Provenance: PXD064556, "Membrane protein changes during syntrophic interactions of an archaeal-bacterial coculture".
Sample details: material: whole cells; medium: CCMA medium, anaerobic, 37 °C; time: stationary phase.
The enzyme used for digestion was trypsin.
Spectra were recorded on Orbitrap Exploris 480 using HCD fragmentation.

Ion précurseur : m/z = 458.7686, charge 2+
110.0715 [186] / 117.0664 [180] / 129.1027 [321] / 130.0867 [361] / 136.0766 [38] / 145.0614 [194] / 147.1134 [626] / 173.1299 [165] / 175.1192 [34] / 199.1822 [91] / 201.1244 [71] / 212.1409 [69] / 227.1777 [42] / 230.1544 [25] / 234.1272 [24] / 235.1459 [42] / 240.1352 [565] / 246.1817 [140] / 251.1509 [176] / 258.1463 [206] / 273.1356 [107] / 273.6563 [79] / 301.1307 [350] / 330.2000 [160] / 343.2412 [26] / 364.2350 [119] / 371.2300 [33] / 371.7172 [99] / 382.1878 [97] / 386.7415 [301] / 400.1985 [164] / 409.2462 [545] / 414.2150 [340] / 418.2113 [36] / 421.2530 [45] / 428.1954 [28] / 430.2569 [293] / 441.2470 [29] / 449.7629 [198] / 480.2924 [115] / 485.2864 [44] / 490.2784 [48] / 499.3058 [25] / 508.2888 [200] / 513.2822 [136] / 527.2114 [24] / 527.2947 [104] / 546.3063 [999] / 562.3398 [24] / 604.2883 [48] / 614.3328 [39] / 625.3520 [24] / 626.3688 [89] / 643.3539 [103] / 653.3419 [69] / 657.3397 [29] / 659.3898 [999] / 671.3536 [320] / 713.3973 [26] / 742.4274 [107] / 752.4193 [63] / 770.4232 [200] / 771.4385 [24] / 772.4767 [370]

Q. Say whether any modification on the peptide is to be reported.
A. Nope.

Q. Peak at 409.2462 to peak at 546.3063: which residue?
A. Spacing 137.0601 -> histidine (H), residue mass 137.0589.

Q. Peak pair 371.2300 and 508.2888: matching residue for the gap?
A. Peak-to-peak difference 137.0588; matches histidine (H), residue mass 137.0589.

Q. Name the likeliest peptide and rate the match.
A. {"GSLLHYVK": "99%"}

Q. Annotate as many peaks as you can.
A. y1 +K = 147.1134 | y2 +V = 246.1817 | y3 +Y = 409.2462 | y4 +H = 546.3063 | y4 2+ = 273.6563 | y5 +L = 659.3898 | y5 2+ = 330.2000 | y6 +L = 772.4767 | y6 2+ = 386.7415 | y7 2+ +S = 430.2569 | b2 +GS = 145.0614 | b3 +L = 258.1463 | b4 +L = 371.2300 | b5 +H = 508.2888 | b6 +Y = 671.3536 | b7 +V = 770.4232 | y1-H2O = 129.1027 | y1-NH3 = 130.0867 | y7-H2O 2+ = 421.2530 | b3-H2O = 240.1352 | b5-H2O = 490.2784 | b6-H2O = 653.3419 | b7-H2O = 752.4193 | a2 = 117.0664 | a5 = 480.2924 | a6 = 643.3539 | a7 = 742.4274 | parent-H2O 2+ = 449.7629 | int(SL-CO) = 173.1299 | int(LL-CO) = 199.1822 | int(SL) = 201.1244 | int(LL) = 227.1777 | int(LH) = 251.1509 | int(HY-CO) = 273.1356 | int(HY) = 301.1307 | int(LLH) = 364.2350 | int(HYV) = 400.1985 | int(LHY) = 414.2150 | int(LHYV) = 513.2822 | immonium H = 110.0715 | immonium Y = 136.0766